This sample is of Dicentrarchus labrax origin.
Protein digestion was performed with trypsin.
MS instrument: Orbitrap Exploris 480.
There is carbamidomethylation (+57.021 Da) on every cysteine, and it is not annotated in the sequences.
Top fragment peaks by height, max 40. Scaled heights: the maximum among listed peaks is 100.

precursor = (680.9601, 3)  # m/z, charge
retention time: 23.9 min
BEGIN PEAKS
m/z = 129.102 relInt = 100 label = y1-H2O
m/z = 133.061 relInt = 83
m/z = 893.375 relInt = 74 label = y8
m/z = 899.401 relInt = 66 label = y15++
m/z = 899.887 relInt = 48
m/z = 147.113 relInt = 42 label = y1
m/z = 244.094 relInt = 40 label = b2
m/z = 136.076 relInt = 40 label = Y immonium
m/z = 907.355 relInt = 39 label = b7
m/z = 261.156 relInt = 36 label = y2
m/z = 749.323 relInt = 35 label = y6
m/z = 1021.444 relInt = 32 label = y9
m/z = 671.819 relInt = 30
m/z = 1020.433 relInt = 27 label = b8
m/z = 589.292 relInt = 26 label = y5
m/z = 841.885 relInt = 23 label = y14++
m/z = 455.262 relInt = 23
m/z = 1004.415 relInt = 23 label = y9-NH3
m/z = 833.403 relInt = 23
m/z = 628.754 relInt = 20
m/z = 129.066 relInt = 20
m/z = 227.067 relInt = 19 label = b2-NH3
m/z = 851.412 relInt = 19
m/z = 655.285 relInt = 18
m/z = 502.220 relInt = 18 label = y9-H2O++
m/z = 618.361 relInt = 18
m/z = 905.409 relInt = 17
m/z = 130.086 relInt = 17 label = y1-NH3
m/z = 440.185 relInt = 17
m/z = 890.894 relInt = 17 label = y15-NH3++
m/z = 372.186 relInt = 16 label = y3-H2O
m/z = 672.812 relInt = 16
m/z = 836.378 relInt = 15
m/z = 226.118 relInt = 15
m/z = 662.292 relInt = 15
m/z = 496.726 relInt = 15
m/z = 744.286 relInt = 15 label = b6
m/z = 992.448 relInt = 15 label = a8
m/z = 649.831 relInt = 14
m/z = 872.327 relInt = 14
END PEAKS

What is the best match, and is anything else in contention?
  DQDNDRYLQGSCAQENK [very strong]

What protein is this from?
Fibrinogen like 1B (fgl1b, A0A8C4H572), residues 281 to 297.